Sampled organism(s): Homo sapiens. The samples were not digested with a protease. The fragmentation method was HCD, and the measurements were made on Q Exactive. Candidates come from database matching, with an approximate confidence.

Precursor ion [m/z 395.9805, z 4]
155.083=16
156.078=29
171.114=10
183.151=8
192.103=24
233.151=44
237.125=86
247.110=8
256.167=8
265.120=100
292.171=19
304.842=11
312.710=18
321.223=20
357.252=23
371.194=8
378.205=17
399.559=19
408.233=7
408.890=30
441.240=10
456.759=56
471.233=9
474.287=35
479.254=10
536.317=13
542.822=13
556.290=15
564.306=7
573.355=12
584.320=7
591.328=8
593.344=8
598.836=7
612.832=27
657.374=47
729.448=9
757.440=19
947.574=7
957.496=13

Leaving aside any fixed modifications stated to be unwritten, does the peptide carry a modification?
Negative.

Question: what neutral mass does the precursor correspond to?
1579.893 Da, found by subtracting 1.00728 from the m/z and multiplying the difference by 4.

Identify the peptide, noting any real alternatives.
  PGIGATHSSRFIPLK | 0.99

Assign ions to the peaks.
155.083: b2+; 357.252: y3+; 371.194: b11+++; 408.890: b12+++; 441.240: b13+++; 474.287: y8++; 542.822: y9++; 556.290: b11++; 593.344: y10++; 612.832: b12++; 657.374: y12++; 947.574: y8+